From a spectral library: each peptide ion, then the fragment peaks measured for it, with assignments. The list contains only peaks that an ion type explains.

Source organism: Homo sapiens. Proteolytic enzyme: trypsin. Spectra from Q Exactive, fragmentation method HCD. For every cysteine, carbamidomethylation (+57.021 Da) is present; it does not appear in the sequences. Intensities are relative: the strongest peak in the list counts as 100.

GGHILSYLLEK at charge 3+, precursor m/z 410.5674
#1 86.097 <100> [imm. L/I]
#2 110.071 <11> [imm. H]
#3 129.102 <14> [y1-H2O]
#4 130.086 <9> [y1-NH3]
#5 136.075 <40> [imm. Y]
#6 147.112 <21> [y1]
#7 173.128 <13> [internal-LS-CO]
#8 183.113 <2> [internal-LS-H2O]
#9 199.180 <7> [internal-IL-CO]
#10 201.123 <8> [internal-LS]
#11 215.139 <9> [internal-LE-CO]
#12 227.175 <9> [internal-IL]
#13 234.098 <2> [b3-H2O]
#14 243.132 <4> [internal-LE]
#15 251.149 <2> [internal-HI]
#16 251.665 <2> [y4 2+]
#17 252.108 <14> [b3]
#18 258.144 <16> [y2-H2O]
#19 276.154 <12> [y2]
#20 337.198 <3> [a4]
#21 365.192 <10> [b4]
#22 389.239 <24> [y3]
#23 478.277 <5> [b5]
#24 502.323 <16> [y4]
#25 533.293 <2> [b10-H2O 2+]
#26 547.297 <7> [b6-H2O]
#27 565.307 <6> [b6]
#28 665.387 <3> [y5]
#29 710.360 <5> [b7-H2O]
#30 728.368 <5> [b7]
Confidence: 0.98